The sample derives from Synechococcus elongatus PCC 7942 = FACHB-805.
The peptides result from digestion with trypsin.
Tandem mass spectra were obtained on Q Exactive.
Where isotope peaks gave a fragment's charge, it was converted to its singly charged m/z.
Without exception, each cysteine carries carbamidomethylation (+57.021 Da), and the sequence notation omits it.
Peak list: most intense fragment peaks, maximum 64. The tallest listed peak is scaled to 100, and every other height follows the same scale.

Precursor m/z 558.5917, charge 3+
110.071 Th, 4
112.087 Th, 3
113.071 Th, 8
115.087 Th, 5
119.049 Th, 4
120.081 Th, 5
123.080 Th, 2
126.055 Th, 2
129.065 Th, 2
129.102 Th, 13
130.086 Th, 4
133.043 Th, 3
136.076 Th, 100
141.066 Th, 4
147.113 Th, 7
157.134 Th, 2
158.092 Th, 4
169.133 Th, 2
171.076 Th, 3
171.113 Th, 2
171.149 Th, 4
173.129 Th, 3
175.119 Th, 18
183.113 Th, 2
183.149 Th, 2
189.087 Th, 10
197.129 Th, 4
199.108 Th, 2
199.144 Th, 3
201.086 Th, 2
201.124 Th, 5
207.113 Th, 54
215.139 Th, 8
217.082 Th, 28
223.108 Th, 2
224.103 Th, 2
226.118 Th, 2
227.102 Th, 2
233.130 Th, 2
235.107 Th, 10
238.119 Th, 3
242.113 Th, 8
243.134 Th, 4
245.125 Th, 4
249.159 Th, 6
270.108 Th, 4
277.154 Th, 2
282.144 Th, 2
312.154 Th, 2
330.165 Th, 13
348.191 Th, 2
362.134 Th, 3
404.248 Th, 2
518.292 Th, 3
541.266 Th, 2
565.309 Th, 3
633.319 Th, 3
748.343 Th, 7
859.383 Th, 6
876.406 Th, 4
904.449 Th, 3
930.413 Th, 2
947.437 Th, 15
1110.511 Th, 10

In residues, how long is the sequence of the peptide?
Length: 14 residues.

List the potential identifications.
1. AYSELYAQDDNKEK | 0.99

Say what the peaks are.
y1-H2O at 129.102 | y1-NH3 at 130.086 | imm. Y at 136.076 | y1 at 147.113 | internal SE-CO at 189.087 | a2 at 207.113 | internal EL-CO at 215.139 | internal SE at 217.082 | b2 at 235.107 | internal EL at 243.134 | internal LY-CO at 249.159 | internal LY at 277.154 | internal SEL-H2O at 312.154 | internal SEL at 330.165 | internal LYA at 348.191 | y3 at 404.248 | y4 at 518.292 | y5 at 633.319 | y6 at 748.343 | y7-NH3 at 859.383 | y7 at 876.406 | y8-NH3 at 930.413 | y8 at 947.437 | y9 at 1110.511